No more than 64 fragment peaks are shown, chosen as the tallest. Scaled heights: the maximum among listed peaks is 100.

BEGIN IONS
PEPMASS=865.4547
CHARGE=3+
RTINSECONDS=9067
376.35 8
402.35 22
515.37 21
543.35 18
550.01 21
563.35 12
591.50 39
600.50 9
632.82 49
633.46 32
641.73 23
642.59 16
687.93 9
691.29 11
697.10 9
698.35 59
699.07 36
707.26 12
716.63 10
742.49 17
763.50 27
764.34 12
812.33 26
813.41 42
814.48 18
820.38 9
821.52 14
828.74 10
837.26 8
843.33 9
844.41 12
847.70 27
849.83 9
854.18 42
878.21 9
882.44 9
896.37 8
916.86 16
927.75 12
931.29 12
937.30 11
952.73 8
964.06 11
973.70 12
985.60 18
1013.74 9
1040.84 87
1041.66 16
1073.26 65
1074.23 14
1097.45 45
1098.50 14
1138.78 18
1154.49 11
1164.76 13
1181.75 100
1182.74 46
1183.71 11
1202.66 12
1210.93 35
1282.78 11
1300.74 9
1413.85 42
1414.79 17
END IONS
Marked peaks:
691.29 → y6
854.18 → y7 +Y
697.10 → y12^2
916.86 → y16^2
763.50 → b5
973.70 → b7 +PI
1202.66 → b9 +ND
707.26 → b11^2 +PL
821.52 → b13^2 +QT
952.73 → b15^2 +VY
1073.26 → b17^2 +QL
1138.78 → b18^2 +M
1210.93 → b20^2 +SG
633.46 → b4-NH3
563.35 → y5 or b3
764.34 → b5 M+1
Ranking:
1) (tmt)-FAN(deam)SLPINDPLQTVYQLMSGR, probability 80%
2) (tmt)-FANSLPIN(deam)DPLQTVYQLMSGR, probability 5%
The site of the modification is ambiguous.
Protein's organism: Homo sapiens; Neutral mass: 2593.342 Da

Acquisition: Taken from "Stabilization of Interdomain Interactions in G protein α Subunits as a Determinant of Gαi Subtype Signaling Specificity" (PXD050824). The material is from Homo sapiens. The peptides result from digestion with trypsin. Peptides were fragmented with CID and the spectra were recorded on Orbitrap Fusion. MS2 resolution: low (0.5 m/z tolerance).